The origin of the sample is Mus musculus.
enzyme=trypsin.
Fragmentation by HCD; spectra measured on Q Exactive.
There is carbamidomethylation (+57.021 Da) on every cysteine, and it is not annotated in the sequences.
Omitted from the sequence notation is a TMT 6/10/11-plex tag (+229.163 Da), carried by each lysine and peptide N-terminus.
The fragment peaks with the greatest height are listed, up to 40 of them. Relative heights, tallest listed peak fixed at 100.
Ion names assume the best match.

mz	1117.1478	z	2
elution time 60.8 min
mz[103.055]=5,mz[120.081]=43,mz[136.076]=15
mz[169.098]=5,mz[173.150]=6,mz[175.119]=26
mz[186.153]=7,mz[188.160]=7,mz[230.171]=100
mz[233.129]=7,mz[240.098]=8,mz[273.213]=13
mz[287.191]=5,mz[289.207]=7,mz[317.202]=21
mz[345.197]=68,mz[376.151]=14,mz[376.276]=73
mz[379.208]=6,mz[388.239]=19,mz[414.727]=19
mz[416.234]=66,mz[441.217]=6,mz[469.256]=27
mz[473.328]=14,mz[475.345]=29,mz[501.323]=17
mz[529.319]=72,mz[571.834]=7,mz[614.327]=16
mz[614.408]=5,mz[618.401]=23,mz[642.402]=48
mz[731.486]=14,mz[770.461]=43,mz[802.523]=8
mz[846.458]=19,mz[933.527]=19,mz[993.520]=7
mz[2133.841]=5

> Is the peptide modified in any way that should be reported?
Yes. Modification entry: methylation on E13.

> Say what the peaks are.
y1 +K (376.276), y2 +V (475.345), y3 +E[Methyl] (618.401), y4 +L (731.486), y5 +A (802.523), b1 +D (345.197), b2 +A (416.234), b3 +L (529.319), b4 +L (642.402), b5 +Q (770.461), b6 +Y (933.527), a1 (317.202), a2 (388.239), a3 (501.323), a4 (614.408), immonium Y (136.076), intact tag (230.171)

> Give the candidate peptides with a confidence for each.
DALLQYLEQQALE[Methyl]VK (0.90)